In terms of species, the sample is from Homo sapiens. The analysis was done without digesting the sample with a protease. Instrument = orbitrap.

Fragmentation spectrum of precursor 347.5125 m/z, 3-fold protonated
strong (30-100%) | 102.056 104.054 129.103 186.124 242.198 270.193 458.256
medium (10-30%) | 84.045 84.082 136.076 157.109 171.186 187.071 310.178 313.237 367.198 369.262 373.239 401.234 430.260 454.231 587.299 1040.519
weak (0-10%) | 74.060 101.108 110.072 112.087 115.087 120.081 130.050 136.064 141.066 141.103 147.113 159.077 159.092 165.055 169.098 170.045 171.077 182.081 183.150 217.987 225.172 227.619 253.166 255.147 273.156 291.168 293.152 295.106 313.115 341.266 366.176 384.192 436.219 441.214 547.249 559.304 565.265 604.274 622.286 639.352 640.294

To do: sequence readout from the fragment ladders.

The 3+ precursor ion, m/z 347.5125, has neutral mass 1039.516 Da.

y-ion ladder, read starting at the C-terminus, from H2O plus a proton (19.018):
y1 182.081: +163.063 = Y
y2 310.178: +128.097 = K
y3 367.198: +57.020 = G
y4 454.231: +87.033 = S
y(n) 640.294: +186.063 = a gap that may be W, or A + D, or E + G (this step gives no order)
Mass difference, last y ion to MH+: 400.23 = residues not identified by this step

The b ions, taken from the N-terminus, build up from a proton (1.007):
b2 270.193: +269.186 = a gap that may be L/I + R (this step gives no order)
b3 401.234: +131.041 = M
b4 458.256: +57.022 = G
b5 587.299: +129.043 = E

Partial sequence: [gap 269.186]MGESGKY.

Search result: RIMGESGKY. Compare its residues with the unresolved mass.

269.186 Da is RI, whose residues add up to 269.185.
Peptide mass: 1039.512 Da (calculated).

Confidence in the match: secure
Fragment annotation: 84.045 imm(E-H2O) | 84.082 imm(K-NH3) | 101.108 imm(K) | 102.056 imm(E) | 104.054 imm(M) | 112.087 imm(R-NH3) | 136.076 imm(Y) | 159.077 int. GE-CO | 182.081 y1 | 186.124 int. GK | 187.071 int. GE | 227.619 y4++ | 242.198 a2 | 253.166 b2-NH3 | 255.147 int. SGK-H2O | 270.193 b2 | 273.156 int. SGK | 293.152 y2-NH3 | 310.178 y2 | 366.176 b7++ | 367.198 y3 | 373.239 a3 | 401.234 b3 | 430.260 a4 | 436.219 y4-H2O | 454.231 y4 | 458.256 b4 | 559.304 a5 | 565.265 y5-H2O | 587.299 b5 | 622.286 y6-H2O | 640.294 y6 | 1040.519 precursor